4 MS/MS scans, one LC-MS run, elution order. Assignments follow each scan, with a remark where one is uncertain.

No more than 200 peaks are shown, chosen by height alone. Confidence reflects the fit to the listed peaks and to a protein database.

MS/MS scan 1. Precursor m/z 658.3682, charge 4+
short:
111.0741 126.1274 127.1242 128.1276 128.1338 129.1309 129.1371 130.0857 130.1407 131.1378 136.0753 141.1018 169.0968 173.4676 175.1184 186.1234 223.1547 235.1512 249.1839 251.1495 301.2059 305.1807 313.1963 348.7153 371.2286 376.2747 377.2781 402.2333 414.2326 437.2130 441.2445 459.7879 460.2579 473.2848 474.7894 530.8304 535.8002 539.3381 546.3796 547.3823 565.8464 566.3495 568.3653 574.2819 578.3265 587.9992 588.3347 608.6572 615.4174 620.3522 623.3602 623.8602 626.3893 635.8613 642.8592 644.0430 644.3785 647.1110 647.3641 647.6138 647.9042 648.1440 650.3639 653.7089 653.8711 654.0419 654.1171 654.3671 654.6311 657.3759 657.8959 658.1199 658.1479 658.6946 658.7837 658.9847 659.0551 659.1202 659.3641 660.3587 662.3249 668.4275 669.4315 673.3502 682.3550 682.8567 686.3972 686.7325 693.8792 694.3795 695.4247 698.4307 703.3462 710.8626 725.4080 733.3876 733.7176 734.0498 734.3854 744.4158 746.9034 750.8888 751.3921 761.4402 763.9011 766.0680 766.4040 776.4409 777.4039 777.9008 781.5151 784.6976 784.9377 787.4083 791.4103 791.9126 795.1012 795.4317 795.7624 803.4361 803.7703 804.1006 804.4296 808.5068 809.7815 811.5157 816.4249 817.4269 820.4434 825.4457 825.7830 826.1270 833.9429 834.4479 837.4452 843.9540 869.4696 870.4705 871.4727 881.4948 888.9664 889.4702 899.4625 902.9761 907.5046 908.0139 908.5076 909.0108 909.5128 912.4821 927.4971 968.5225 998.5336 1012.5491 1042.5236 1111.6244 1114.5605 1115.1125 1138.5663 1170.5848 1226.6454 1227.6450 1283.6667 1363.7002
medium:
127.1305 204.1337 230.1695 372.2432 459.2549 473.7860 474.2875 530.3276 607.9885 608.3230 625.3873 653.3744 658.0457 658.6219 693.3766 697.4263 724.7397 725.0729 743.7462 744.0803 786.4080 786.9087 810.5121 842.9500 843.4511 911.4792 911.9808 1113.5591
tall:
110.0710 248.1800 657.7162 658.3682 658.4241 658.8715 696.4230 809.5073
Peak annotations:
110.0710 imm(H)
111.0741 imm(H) 13C
126.1274 reporter
127.1242 reporter
127.1305 reporter
128.1276 reporter
128.1338 reporter
129.1309 reporter
129.1371 reporter
130.1407 reporter
131.1378 reporter
141.1018 int AP-CO
169.0968 int AP
223.1547 int IH-CO
230.1695 cleaved tag
251.1495 int IH
301.2059 b_1
372.2432 b_2
376.2747 y_1
377.2781 y_1 13C
437.2130 int HLAD
473.7860 b_8 2+
474.2875 b_8 2+ 13C
474.7894 b_8 2+ 13C2
530.3276 b_9 2+
530.8304 b_9 2+ 13C
565.8464 b_10 2+
566.3495 b_10 2+ 13C
568.3653 b_4
607.9885 y_15 3+
608.3230 y_15 3+ 13C
608.6572 y_15 3+ 13C2
623.3602 b_11 2+
623.8602 b_11 2+ 13C
625.3873 b_5
626.3893 b_5 13C
654.1171 p-NH3 4+
654.3671 p-NH3 4+ 13C
658.3682 p 4+
658.6219 p 4+ 13C
658.8715 p 4+ 13C2
659.1202 p 4+ 13C3
668.4275 a_6
669.4315 a_6 13C
693.3766 y_11 2+
693.8792 y_11 2+ 13C
694.3795 y_11 2+ 13C2
696.4230 b_6
697.4263 b_6 13C
698.4307 b_6 13C2
750.8888 y_12 2+
751.3921 y_12 2+ 13C
777.4039 y_13-H2O 2+
777.9008 y_13-H2O 2+ 13C
781.5151 a_7
786.4080 y_13 2+
786.9087 y_13 2+ 13C
787.4083 y_13 2+ 13C2
809.5073 b_7
810.5121 b_7 13C
811.5157 b_7 13C2
833.9429 y_14-H2O 2+
834.4479 y_14-H2O 2+ 13C
842.9500 y_14 2+
843.4511 y_14 2+ 13C
843.9540 y_14 2+ 13C2
911.4792 y_15 2+
911.9808 y_15 2+ 13C
912.4821 y_15 2+ 13C2
Top hit: (tmt)-AAPVGAIHLADASEPVVD(cam)GPTK(tmt)
Conf.: 0.40
Other possibilities: (tmt)-AAPVGAIHLADASE(cam)PVVDGPTK(tmt), 0.30
The site of the modification is ambiguous.

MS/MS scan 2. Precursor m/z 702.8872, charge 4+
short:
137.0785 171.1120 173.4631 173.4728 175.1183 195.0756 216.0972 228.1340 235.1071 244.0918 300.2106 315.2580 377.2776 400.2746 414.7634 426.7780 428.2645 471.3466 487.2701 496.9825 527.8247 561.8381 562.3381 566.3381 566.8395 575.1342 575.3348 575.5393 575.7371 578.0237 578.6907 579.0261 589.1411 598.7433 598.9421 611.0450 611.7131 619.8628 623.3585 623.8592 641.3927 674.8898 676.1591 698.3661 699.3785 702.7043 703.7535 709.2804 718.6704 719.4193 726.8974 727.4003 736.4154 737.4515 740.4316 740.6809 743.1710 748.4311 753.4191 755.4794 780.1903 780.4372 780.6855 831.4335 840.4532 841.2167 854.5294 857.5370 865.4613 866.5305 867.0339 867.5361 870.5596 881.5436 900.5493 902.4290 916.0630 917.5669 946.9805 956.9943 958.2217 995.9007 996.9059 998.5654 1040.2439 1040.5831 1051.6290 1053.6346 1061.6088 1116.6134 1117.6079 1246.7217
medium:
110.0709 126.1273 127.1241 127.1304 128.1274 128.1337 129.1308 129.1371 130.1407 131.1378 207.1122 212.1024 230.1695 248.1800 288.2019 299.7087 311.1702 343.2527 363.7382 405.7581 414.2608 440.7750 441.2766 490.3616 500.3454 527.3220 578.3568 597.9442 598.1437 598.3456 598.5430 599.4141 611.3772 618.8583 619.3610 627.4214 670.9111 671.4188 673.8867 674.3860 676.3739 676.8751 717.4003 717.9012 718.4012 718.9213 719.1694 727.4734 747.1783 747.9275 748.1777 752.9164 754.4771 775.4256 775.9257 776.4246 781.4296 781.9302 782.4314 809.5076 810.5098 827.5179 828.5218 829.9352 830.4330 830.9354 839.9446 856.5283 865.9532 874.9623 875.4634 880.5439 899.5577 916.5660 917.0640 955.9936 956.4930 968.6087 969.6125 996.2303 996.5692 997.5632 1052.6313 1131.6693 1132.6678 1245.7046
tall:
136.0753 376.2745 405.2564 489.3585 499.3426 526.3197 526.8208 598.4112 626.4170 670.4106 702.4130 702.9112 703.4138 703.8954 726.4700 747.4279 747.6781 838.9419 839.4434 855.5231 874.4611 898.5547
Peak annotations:
110.0709 imm(H)
126.1273 reporter
127.1241 reporter
127.1304 reporter
128.1274 reporter
128.1337 reporter
129.1308 reporter
129.1371 reporter
130.1407 reporter
131.1378 reporter
136.0753 imm(Y)
137.0785 imm(Y) 13C
207.1122 int AY-CO
216.0972 int TN
228.1340 int VQ
230.1695 cleaved tag
235.1071 int AY
244.0918 int AN(deam)G
315.2580 a_1
343.2527 b_1
376.2745 y_1
377.2776 y_1 13C
400.2746 b_2
428.2645 y_5 2+
471.3466 a_3
489.3585 y_2
490.3616 y_2 13C
499.3426 b_3
500.3454 b_3 13C
566.3381 y_7 2+
566.8395 y_7 2+ 13C
598.4112 b_4
623.3585 y_8 2+
623.8592 y_8 2+ 13C
626.4170 y_3
627.4214 y_3 13C
673.8867 y_9 2+
674.3860 y_9 2+ 13C
674.8898 y_9 2+ 13C2
717.4003 y_10 2+
717.9012 y_10 2+ 13C
718.4012 y_10 2+ 13C2
726.4700 b_5
727.4734 b_5 13C
737.4515 y_4-NH3
752.9164 y_11 2+
753.4191 y_11 2+ 13C
754.4771 y_4
755.4794 y_4 13C
781.4296 y_12 2+
781.9302 y_12 2+ 13C
782.4314 y_12 2+ 13C2
809.5076 b_6-H2O
810.5098 b_6-H2O 13C
827.5179 b_6
828.5218 b_6 13C
829.9352 y_13-H2O 2+
830.4330 y_13-NH3 2+
830.9354 y_13-NH3 2+ 13C
831.4335 y_13-NH3 2+ 13C2
838.9419 y_13 2+
839.4434 y_13 2+ 13C
839.9446 y_13 2+ 13C2
840.4532 y_13 2+ 13C3
855.5231 y_5
856.5283 y_5 13C
857.5370 y_5 13C2
865.4613 y_14-H2O 2+
865.9532 y_14-NH3 2+
870.5596 a_7
874.4611 y_14 2+
874.9623 y_14 2+ 13C
875.4634 y_14 2+ 13C2
880.5439 b_7-H2O
881.5436 b_7-H2O 13C
898.5547 b_7
899.5577 b_7 13C
946.9805 y_15-H2O 2+
955.9936 y_15 2+
956.4930 y_15 2+ 13C
956.9943 y_15 2+ 13C2
968.6087 y_6
969.6125 y_6 13C
1061.6088 b_8
1131.6693 y_7
1132.6678 y_7 13C
1245.7046 y_8
Top hit: (tmt)-IGVVQTAYAN(deam)GASTNYITQHLK(tmt)
Conf.: 0.90
Other possibilities: none in contention
Cleavages seen: 21 of 21; Protein: Phosphoacetylglucosamine mutase (CTHT_0052760, G0SDR9); Position in protein: 335-356; Order not fixed by the main ion series: none

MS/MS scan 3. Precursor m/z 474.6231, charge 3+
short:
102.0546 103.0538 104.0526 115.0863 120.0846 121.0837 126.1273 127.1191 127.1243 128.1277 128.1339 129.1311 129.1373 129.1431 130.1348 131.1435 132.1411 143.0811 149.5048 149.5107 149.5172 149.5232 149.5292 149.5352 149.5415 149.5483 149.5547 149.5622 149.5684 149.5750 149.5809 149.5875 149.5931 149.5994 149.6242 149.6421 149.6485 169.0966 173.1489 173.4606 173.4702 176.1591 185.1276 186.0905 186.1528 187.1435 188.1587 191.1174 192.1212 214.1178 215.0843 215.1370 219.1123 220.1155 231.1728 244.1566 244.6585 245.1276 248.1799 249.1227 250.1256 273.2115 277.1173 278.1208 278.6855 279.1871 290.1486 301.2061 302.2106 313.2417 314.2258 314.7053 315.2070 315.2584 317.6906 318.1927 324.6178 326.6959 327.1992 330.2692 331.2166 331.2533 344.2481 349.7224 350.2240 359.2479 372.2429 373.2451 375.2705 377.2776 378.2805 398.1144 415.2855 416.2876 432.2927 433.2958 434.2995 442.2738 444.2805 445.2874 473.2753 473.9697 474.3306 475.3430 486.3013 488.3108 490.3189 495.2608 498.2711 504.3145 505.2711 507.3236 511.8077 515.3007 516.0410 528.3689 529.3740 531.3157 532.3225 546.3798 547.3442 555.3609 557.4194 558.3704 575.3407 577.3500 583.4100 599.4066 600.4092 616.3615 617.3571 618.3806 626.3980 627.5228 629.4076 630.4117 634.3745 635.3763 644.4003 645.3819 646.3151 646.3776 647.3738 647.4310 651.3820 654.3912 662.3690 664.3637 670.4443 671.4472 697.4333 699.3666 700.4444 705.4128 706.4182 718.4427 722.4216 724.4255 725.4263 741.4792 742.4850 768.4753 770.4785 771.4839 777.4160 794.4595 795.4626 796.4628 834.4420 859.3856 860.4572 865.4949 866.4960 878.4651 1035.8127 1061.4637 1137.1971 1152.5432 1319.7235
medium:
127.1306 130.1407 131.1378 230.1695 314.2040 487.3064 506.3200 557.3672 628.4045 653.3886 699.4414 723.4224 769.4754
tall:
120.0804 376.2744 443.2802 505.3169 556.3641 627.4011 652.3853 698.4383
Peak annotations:
102.0546 imm(E)
115.0863 int AA-CO
120.0804 imm(F)
121.0837 imm(F) 13C
126.1273 reporter
127.1191 reporter
127.1243 reporter
127.1306 reporter
128.1277 reporter
128.1339 reporter
129.1311 reporter
129.1373 reporter
129.1431 reporter
130.1348 reporter
130.1407 reporter
131.1378 reporter
131.1435 reporter
132.1411 reporter 13C
143.0811 int AA
185.1276 int AL
191.1174 int AF-CO
192.1212 int AF-CO 13C
214.1178 int AAA
219.1123 int AF
220.1155 int AF 13C
230.1695 cleaved tag
231.1728 cleaved tag 13C
244.1566 y_2-H2O 2+
244.6585 y_2-H2O 2+ 13C
249.1227 int FE-CO
250.1256 int FE-CO 13C
273.2115 a_1
277.1173 int FE
278.1208 int FE 13C
290.1486 int AAF
301.2061 b_1
302.2106 b_1 13C
317.6906 y_3-H2O 2+
318.1927 y_3-H2O 2+ 13C
326.6959 y_3 2+
327.1992 int AALA
344.2481 a_2
359.2479 y_1-NH3
372.2429 b_2
373.2451 b_2 13C
376.2744 y_1
377.2776 y_1 13C
378.2805 y_1 13C2
415.2855 a_3
416.2876 a_3 13C
443.2802 b_3
444.2805 b_3 13C
445.2874 b_3 13C2
487.3064 y_2-H2O
488.3108 y_2-H2O 13C
505.3169 y_2
506.3200 y_2 13C
507.3236 y_2 13C2
528.3689 a_4
529.3740 a_4 13C
556.3641 b_4
557.3672 b_4 13C
558.3704 b_4 13C2
599.4066 a_5
600.4092 a_5 13C
627.4011 b_5
628.4045 b_5 13C
629.4076 b_5 13C2
630.4117 b_5 13C3
634.3745 y_3-H2O
635.3763 y_3-H2O 13C
652.3853 y_3
653.3886 y_3 13C
654.3912 y_3 13C2
670.4443 a_6
671.4472 a_6 13C
698.4383 b_6
699.4414 b_6 13C
700.4444 b_6 13C2
705.4128 y_4-H2O
706.4182 y_4-H2O 13C
723.4224 y_4
724.4255 y_4 13C
725.4263 y_4 13C2
741.4792 a_7
742.4850 a_7 13C
769.4754 b_7
770.4785 b_7 13C
771.4839 b_7 13C2
794.4595 y_5
795.4626 y_5 13C
796.4628 y_5 13C2
865.4949 y_6
866.4960 y_6 13C
Top hit: (tmt)-AAALAAAFEK(tmt) with an M+1 precursor
Conf.: 0.99
Other possibilities: none in contention
Cleavages seen: 9 of 9; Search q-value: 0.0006; Protein: Enoyl CoA hydratase-like protein (CTHT_0052590, G0SDQ2); Position in protein: 212-221; Order not fixed by the main ion series: none

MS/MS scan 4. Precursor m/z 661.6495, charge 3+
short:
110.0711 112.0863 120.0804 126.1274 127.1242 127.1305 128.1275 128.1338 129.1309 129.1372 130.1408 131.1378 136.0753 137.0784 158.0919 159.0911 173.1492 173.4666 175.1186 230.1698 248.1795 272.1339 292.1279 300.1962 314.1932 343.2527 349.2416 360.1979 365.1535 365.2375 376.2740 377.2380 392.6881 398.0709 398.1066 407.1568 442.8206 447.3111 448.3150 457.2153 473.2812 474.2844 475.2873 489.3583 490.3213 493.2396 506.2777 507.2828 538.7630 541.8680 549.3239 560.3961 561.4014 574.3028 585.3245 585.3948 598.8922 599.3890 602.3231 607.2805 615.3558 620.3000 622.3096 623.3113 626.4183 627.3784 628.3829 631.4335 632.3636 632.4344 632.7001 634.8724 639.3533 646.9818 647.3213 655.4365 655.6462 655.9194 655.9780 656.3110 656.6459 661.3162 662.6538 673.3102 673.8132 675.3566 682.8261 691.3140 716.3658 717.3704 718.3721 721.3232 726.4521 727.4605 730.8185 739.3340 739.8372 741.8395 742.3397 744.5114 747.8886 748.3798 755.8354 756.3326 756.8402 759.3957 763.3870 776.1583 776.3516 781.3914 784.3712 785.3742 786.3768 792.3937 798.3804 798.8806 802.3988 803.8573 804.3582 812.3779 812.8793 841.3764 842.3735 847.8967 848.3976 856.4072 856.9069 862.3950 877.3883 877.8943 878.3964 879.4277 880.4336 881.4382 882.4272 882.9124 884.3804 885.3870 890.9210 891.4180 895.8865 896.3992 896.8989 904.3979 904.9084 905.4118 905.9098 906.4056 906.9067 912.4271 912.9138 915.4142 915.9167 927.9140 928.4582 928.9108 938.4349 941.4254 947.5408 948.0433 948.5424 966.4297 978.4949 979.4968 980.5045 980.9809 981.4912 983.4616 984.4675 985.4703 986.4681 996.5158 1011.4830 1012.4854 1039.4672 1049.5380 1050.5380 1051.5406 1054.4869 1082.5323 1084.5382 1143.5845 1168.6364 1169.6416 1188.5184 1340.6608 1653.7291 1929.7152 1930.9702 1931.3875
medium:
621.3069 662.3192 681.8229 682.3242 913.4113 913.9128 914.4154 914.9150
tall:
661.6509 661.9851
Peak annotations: none
Top hit: no confident match

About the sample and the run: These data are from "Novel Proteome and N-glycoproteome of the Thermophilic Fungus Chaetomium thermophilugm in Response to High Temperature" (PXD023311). The sample was obtained from Thermochaetoides thermophila. Mycelium ground in liquid nitrogen, phenol extraction, trypsin digestion, TMT-10plex labelling, high-pH reversed-phase fractionation; HILIC glycopeptide enrichment with PNGase F deglycosylation; nanoLC-MS/MS data-dependent acquisition on Orbitrap. Experimental condition: strain: CGMCC 3.17990; material: mycelium; medium: CCM medium; time: 3 days growth; temperature: 30, 50 and 55 °C mixed in one TMT set; fraction: 17. Proteins were proteolysed with trypsin. Fragmentation: HCD; instrument: Q Exactive Plus.